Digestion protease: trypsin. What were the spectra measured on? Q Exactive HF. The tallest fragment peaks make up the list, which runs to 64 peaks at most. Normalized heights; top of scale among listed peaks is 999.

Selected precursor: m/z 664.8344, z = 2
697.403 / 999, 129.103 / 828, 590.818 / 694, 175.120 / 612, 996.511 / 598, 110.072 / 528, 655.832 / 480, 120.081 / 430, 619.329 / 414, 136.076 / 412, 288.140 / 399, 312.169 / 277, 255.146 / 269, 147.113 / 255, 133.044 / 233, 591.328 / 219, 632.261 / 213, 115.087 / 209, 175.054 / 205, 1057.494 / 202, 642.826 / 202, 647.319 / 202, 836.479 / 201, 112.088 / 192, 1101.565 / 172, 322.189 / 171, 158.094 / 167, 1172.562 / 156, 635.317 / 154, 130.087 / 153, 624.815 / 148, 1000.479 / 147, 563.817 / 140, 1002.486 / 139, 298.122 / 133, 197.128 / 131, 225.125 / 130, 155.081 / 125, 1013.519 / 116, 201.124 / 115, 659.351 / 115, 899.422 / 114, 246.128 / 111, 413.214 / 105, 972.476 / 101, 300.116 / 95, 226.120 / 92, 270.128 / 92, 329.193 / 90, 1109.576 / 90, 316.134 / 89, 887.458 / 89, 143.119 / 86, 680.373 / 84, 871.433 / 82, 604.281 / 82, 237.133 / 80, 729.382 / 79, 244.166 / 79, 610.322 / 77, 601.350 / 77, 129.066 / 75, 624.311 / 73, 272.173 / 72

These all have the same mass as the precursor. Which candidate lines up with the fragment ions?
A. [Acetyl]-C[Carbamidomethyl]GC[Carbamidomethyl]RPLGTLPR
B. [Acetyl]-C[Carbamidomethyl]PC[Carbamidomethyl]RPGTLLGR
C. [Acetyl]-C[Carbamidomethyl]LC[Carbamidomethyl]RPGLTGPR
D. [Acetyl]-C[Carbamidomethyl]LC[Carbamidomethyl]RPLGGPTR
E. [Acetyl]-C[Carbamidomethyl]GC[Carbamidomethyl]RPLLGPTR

Candidate C, [Acetyl]-C[Carbamidomethyl]LC[Carbamidomethyl]RPGLTGPR. Matching the b and y ions to the spectrum gives 4 for A, 2 for B, 11 for C, 7 for D and 3 for E.

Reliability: 0.90
What each peak is: 175.120 [y1]; 272.173 [y2]; 329.193 [y3]; 697.403 [y7]; 1013.519 [y9]; 563.817 [y10^2+]; 316.134 [b2]; 632.261 [b4]; 899.422 [b7]; 1000.479 [b8]; 1057.494 [b9]; 158.094 [y1-NH3]; 255.146 [y2-NH3]; 312.169 [y3-NH3]; 413.214 [y4-NH3]; 680.373 [y7-NH3]; 836.479 [y8-NH3]; 996.511 [y9-NH3]; 1109.576 [y10-NH3]; 298.122 [b2-H2O]; 175.054 [a1]; 288.140 [a2]; 871.433 [a7]; 972.476 [a8]; 655.832 [prec-H2O^2+]; 155.081 [internal PG]; 112.088 [imm. R-NH3]; 133.044 [imm. C(cam)]